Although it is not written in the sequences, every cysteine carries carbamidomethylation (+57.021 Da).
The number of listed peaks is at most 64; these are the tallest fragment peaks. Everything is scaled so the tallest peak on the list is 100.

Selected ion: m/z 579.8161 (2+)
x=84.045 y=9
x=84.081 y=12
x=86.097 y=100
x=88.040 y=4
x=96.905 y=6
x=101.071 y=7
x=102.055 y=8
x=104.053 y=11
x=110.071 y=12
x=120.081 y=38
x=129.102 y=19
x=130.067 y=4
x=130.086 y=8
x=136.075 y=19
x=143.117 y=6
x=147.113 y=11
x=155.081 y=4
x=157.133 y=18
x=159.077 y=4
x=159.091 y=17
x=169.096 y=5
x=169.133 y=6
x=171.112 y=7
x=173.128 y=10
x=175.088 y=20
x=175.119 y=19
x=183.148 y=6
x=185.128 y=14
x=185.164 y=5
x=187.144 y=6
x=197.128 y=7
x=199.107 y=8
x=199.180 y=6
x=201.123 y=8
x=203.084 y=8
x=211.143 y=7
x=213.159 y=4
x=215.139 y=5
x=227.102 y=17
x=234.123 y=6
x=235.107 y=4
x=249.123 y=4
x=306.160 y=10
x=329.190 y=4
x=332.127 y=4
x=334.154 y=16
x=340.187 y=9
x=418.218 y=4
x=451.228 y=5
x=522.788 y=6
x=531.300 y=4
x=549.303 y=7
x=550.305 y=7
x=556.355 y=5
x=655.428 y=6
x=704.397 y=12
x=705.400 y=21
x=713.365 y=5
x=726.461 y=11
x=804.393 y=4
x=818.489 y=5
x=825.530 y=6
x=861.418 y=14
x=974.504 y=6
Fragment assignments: {"175.119": "y1 +R", "418.218": "y3 +WG", "531.300": "y4 +L", "804.393": "y7 +SGE", "861.418": "y8 +G", "974.504": "y9 +I", "185.128": "b2 +IA", "157.133": "a2", "84.045": "imm E-H2O", "86.097": "imm L/I", "102.055": "imm E", "159.091": "imm W"}
Call: IAIGSGELWGR (99%)
Mods: none
Elemental formula: C52H83N15O15
Calculated monoisotopic mass: 1157.6193 Da
Bond coverage: 6 of 10
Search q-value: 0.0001

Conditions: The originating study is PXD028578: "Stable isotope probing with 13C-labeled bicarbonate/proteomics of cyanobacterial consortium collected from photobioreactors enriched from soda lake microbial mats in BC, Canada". The sample: organism: cyanobacterial consortium (Candidatus Phormidium alkaliphilum with heterotrophic bacteria); material: cell pellet; treatment: 13C-bicarbonate (2% 13C); setting: stirred photobioreactor, 16:8 h light:dark. The sample was digested using trypsin. Spectra were acquired by HCD fragmentation; the instrument was Q Exactive.